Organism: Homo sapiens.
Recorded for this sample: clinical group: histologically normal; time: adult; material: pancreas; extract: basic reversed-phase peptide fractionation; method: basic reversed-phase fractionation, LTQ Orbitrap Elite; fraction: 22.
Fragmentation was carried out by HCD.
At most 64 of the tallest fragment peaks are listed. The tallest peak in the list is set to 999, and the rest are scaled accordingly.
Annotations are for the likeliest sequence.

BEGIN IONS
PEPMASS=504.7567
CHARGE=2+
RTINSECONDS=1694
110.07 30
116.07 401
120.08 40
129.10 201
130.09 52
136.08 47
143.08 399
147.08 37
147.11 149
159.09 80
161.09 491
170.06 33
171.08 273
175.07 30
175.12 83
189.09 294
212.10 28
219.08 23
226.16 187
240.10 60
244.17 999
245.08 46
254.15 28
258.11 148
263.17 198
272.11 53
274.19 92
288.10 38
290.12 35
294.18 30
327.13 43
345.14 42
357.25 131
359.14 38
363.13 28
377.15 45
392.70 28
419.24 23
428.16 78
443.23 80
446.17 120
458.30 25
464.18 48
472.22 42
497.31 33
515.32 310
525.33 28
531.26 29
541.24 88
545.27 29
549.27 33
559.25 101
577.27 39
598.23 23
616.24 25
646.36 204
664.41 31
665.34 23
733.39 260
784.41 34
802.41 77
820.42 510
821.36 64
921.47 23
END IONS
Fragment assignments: 147.11 [y1+ +K], 244.17 [y2+ +P], 357.25 [y3+ +L], 458.30 [y4+ +T], 515.32 [y5+ +G], 646.36 [y6+ +M], 733.39 [y7+ +S], 820.42 [y8+ +S], 921.47 [y9+ +T], 189.09 [b2+ +ST], 129.10 [y1-H2O+], 130.09 [y1-NH3+], 226.16 [y2-H2O+], 497.31 [y5-H2O+], 802.41 [y8-H2O+], 171.08 [b2-H2O+], 258.11 [b3-H2O+], 345.14 [b4-H2O+], 161.09 [a2+], 147.08 [int. SS-CO], 175.07 [int. SS], 219.08 [int. SM], 272.11 [int. MGT-H2O], 290.12 [int. MGT], 363.13 [int. SSMG], 377.15 [int. SMGT]
Best candidate: STSSMGTLPK [99%]
Mods: none
Formula: C41H73N11O16S
Precursor mass error: +3.1 ppm
Intensity explained: 63%
Neutral mass: 1007.499 Da